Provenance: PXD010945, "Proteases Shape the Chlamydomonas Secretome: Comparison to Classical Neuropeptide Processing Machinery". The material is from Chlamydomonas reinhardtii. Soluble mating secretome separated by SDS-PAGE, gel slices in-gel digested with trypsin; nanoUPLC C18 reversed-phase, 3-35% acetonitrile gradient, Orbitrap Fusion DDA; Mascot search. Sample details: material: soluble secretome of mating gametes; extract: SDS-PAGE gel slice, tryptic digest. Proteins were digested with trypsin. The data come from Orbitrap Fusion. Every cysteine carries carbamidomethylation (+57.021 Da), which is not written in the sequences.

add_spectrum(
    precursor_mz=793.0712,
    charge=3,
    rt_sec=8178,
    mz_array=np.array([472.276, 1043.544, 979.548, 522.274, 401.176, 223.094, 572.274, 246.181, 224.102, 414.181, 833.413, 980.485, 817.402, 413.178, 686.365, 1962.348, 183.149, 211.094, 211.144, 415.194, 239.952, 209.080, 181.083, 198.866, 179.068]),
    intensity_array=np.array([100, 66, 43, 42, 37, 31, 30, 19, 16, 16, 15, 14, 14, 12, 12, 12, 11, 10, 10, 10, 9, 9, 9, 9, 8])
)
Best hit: VGIFDADVYGPSLPLM(+15.99)VDPEVK
How sure: strong, 90%
Elemental formula: C109H169N23O34S
Mass error: -0.2 ppm
Explained intensity: 66%
Neutral mass: 2376.192 Da
Annotated peaks: 246.18 -> y2, 472.28 -> y4, 686.37 -> y6, 833.41 -> y7, 1043.54 -> y9, 522.27 -> y9 2+, 817.40 -> b8, 980.49 -> b9, 979.55 -> y9-CH4SO, 183.15 -> internal LP-CO, 211.14 -> internal LP, 572.27 -> internal PLM(+15.99)VD